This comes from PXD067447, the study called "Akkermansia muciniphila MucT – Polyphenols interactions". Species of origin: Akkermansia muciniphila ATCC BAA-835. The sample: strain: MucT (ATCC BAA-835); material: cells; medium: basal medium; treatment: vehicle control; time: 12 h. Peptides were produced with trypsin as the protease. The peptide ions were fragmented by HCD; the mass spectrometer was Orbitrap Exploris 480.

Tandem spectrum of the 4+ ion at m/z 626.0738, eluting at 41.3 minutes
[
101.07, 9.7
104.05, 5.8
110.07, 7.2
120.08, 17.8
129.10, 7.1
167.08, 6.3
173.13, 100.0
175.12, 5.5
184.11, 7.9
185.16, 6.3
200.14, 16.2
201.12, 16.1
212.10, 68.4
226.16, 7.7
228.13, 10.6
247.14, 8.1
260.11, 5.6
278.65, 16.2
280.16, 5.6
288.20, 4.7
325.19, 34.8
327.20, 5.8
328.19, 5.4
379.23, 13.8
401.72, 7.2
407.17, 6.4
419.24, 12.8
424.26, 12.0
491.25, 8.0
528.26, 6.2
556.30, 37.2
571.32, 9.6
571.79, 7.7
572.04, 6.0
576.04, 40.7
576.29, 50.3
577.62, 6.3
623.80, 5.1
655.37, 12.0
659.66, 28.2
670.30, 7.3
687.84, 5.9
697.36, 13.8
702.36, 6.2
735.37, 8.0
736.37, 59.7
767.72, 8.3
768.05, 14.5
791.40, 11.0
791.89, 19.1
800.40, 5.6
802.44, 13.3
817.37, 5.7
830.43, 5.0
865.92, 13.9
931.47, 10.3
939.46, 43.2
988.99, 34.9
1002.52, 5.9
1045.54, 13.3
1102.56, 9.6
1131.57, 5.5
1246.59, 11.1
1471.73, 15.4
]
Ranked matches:
1) SIPNIVFMQPKDEAEFVHMLR (confidence 0.99)
Molecular formula: C113H177N29O31S2
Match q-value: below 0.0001
Protein match: 1-deoxy-D-xylulose-5-phosphate synthase (dxs, B2UMV1)
Organism: Akkermansia muciniphila
Neutral mass: 2500.266 Da
Identified fragments: imm(Q) (101.07); imm(M) (104.05); imm(H) (110.07); imm(F) (120.08); a2 (173.13); y1 (175.12); internal-PN-28 (184.11); internal-NI-28 (200.14); b2 (201.12); internal-PN (212.10); internal-PK (226.16); internal-NI (228.13); internal-VF (247.14); internal-MQ (260.11); y4^2 (278.65); b3-18 (280.16); y2 (288.20); internal-IPN (325.19); y5^2 (328.19); y6^2 (401.72); internal-FMQ (407.17); y3 (419.24); internal-PNIV (424.26); y12^3 (491.25); y4 (556.30); internal-PNIVF (571.32); y19^4 (576.04); y19^4 isotope (576.29); y14^3 (577.62); y10^2 (623.80); y5 (655.37); y16^3 (659.66); internal-PKDEAE (670.30); y11^2 (687.84); y17^3 (697.36); internal-PNIVFM (702.36); y18^3 (735.37); y12^2 (736.37); y19^3 (767.72); y19^3 isotope (768.05); y13-18^2 (791.40); y13-17^2 (791.89); y13^2 (800.40); y6 (802.44); y14^2 (865.92); y7 (931.47); y15^2 (939.46); y16^2 (988.99); y8 (1002.52); y17^2 (1045.54); y18^2 (1102.56); y9 (1131.57); y10 (1246.59); y12 (1471.73)